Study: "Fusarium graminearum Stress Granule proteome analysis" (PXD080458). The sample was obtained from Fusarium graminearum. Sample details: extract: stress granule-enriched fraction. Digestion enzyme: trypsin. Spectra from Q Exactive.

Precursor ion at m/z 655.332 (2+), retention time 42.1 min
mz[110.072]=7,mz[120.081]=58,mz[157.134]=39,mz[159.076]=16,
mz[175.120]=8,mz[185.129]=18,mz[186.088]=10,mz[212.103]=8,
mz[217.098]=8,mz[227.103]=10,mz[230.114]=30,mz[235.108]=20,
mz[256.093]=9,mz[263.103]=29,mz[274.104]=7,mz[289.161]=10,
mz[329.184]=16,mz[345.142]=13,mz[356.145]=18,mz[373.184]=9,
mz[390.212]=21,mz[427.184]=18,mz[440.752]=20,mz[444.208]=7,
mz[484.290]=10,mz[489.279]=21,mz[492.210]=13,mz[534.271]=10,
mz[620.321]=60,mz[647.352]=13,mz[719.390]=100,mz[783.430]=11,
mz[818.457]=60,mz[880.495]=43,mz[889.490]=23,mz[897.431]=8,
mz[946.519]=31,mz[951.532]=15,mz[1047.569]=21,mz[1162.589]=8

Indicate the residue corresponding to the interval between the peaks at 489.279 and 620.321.
The match is methionine (M): gap 131.042, residue mass 131.040.

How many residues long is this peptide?
Its length is 13 residues.

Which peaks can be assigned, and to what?
719.390,y7
818.457,y8
620.321,y6
120.081,imm(F)
946.519,y10
230.114,internal TGA
263.103,b2
889.490,y9
390.212,y4
1047.569,y11
489.279,y5
235.108,a2
329.184,internal TGAV
159.076,internal TG
345.142,internal DTGA
492.210,b5
289.161,y3
256.093,internal DTG-H2O
373.184,y4-NH3
1162.589,y12
175.120,y1
212.103,internal TGA-H2O
274.104,internal DTG

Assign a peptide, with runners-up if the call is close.
FDTGAVVMVTGGR 99%
Probable second peptide in the scan: ALGQTPEEAIAPGIEHLSK, 3+, precursor 654.35. Ions: b2 185.129, y4 484.290, y8 880.495, b9 897.431, y9 951.532